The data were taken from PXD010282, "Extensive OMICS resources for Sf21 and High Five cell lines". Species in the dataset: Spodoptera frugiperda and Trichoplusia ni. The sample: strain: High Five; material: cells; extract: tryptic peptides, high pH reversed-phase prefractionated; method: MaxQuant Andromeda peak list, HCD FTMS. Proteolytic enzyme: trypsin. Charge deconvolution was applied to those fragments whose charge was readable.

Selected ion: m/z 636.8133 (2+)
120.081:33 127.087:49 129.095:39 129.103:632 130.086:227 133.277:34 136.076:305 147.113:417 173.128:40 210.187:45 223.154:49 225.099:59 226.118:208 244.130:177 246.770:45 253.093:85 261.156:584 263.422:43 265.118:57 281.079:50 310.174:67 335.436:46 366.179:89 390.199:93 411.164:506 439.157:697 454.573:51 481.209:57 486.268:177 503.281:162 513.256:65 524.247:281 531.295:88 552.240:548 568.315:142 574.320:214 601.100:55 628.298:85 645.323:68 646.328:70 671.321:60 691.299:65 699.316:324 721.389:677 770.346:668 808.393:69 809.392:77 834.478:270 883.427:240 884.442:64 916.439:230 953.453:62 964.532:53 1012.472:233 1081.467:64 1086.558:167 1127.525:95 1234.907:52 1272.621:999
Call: ADDHIFALENK, 0.99
Modifications: none
Elemental formula: C56H85N15O19
Calculated mass: 1271.6146 Da
Intensity explained: 77%
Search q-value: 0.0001
Protein match: Probable prefoldin subunit 6 (LOC113505957, A0A7E5WVT9)
Location: 90-100
Organism: Trichoplusia ni
Neutral mass: 1271.612 Da
Residues the ladder does not order: A1-D2
Fragment assignments: 147.11 (y1+), 261.16 (y2+), 390.20 (y3+), 503.28 (y4+), 574.32 (y5+), 721.39 (y6+), 834.48 (y7+), 486.27 (y8++), 1086.56 (y9+), 439.16 (b4+), 552.24 (b5+), 699.32 (b6+), 770.35 (b7+), 883.43 (b8+), 1012.47 (b9+), 129.10 (y1-H2O+), 130.09 (y1-NH3+), 244.13 (y2-NH3+), 411.16 (a4+), 524.25 (a5+), 628.30 (p-NH3++), 1272.62 (p+), 225.10 (DH-CO internal), 253.09 (DH internal), 366.18 (DHI internal), 120.08 (Imm-F)